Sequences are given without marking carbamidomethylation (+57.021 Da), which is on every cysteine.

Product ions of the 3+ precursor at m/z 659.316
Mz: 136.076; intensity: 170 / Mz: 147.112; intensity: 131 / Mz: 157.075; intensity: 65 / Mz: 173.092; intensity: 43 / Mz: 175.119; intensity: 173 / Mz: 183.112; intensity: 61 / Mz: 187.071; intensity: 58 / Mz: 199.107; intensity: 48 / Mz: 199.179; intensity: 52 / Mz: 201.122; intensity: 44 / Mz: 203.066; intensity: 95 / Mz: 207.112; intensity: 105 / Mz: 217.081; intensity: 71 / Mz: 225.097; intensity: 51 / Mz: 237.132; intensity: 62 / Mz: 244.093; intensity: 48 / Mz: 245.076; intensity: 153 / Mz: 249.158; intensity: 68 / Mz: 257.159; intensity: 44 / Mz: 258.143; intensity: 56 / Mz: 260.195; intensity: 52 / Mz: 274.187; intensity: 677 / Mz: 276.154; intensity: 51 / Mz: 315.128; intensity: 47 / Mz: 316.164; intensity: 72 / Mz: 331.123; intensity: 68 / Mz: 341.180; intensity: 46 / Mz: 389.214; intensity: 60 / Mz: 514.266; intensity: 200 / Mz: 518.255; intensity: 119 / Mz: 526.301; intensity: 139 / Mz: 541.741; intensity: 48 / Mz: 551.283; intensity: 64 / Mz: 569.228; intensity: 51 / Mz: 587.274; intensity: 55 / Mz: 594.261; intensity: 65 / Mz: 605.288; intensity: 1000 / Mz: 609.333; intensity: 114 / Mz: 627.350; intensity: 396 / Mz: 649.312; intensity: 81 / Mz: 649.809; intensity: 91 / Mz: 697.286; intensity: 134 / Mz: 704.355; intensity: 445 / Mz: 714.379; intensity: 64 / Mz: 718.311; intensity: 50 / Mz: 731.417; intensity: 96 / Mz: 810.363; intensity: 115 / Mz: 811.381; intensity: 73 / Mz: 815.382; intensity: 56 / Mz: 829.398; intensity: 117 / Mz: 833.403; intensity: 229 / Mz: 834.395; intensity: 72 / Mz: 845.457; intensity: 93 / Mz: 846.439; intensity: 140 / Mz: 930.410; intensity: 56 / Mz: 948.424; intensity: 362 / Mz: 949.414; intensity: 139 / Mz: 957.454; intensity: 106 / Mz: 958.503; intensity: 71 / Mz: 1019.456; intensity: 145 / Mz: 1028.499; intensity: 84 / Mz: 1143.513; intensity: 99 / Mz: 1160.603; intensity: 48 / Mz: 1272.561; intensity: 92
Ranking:
  TPPFAISDQADEVSEDVR | 99%
Mods: none | Theoretical neutral mass: 1974.9171 Da | Matched intensity: 70% | Bonds covered: 14 of 17 | Protein match: Aspartate--tRNA(Asp/Asn) ligase (aspS, A0ABM5LZS3) | Order not shown by the fragments: T1-P2, P3-A5
Ions assigned:
ion	m/z
y_1+	175.119
y_2+	274.187
y_3+	389.214
y_4+	518.255
y_5+	605.288
y_6+	704.355
y_7+	833.403
y_8+	948.424
y_9+	1019.456
b_2+	199.107
b_5+	514.266
b_6+	627.350
b_7+	714.379
b_8+	829.398
b_9+	957.454
b_10+	1028.499
b_11+	1143.513
b_12+	1272.561
y_2-NH3+	257.159
y_5-H2O+	587.274
y_7-H2O+	815.382
y_8-H2O+	930.410
b_6-H2O+	609.333
int. IS-H2O	183.112
int. AD	187.071
int. IS	201.122
int. SD	203.066
int. SE	217.081
int. DQ	244.093
int. DE	245.076
int. DQA	315.128
int. PFA	316.164
int. SDQ	331.123
int. PPFAI	526.301

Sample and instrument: This sample is of Bacillus atrophaeus ATCC 9372 origin. Sample details: strain: ATCC 9372; material: spores; extract: SDS-PAGE single band, trypsin digest. Proteolysis: trypsin. The mass spectrometer used for acquisition was Q Exactive HF.